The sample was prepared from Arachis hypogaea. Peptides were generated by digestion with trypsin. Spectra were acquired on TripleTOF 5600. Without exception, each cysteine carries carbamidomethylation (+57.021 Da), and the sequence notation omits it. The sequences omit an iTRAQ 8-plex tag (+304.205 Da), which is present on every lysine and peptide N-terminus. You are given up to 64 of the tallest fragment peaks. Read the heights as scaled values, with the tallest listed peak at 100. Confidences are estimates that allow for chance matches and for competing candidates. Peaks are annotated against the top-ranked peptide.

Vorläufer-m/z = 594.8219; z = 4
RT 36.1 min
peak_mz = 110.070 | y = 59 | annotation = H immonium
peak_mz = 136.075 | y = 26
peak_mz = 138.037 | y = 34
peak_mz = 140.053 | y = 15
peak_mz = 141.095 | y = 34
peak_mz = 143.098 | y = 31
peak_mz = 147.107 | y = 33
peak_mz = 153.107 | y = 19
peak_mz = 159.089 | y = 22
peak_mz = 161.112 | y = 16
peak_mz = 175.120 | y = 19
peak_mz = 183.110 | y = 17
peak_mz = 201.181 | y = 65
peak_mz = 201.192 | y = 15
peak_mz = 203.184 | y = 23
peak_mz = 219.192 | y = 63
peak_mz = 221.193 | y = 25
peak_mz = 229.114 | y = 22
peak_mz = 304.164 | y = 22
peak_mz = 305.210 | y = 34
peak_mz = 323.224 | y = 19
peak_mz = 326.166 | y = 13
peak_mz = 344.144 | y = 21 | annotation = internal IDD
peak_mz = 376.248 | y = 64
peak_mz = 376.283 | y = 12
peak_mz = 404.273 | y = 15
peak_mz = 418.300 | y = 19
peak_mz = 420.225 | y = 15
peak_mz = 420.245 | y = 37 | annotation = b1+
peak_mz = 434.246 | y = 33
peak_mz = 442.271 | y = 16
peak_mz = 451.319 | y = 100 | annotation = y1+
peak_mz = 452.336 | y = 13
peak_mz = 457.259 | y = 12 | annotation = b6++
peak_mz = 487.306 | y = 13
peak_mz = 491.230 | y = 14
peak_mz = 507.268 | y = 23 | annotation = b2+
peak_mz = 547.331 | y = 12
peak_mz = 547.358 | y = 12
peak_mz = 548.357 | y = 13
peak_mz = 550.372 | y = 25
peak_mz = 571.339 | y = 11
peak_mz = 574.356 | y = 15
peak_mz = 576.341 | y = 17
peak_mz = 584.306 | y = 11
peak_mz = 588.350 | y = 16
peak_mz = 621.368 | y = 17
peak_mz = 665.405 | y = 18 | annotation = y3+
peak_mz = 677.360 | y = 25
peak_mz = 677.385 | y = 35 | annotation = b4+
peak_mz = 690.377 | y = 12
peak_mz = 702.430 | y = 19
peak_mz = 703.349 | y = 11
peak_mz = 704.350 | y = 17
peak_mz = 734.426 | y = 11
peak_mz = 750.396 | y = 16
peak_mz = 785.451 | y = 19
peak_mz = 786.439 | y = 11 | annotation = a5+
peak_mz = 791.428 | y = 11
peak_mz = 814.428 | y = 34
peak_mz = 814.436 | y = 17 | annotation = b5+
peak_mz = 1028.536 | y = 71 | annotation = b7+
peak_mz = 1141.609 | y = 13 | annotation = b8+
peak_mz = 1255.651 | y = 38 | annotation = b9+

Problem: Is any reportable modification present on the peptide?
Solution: Yes. What should be reported: deamidation on N1.

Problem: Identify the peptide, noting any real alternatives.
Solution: N[Deamidated]SLGHVDLNIDDLDVK
Confidence in the match: firm